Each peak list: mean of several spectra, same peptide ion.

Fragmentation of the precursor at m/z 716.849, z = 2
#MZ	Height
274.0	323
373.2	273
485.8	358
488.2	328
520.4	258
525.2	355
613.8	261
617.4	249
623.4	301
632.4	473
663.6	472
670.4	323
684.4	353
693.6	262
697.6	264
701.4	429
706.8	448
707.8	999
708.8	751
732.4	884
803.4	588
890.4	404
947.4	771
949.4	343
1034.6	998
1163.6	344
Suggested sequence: GLVESGSADEDVVR [high, 99%]
Chemical formula: C58H97N17O25 | Theoretical neutral mass: 1431.6842 Da | Cleavages seen: 10 of 13 | Stretches of unproven order: G1-V3, V13-R14
Ions assigned: 274.0: y2; 373.2: y3; 488.2: y4; 525.2: b6-H2O; 617.4: y5; 701.4: b8; 707.8: precursor-H2O^2+; 732.4: y6; 803.4: y7; 890.4: y8; 947.4: y9; 1034.6: y10; 1163.6: y11

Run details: The sample is from Danio rerio. Fragmented by CID. Fragment tolerance: 0.5 m/z.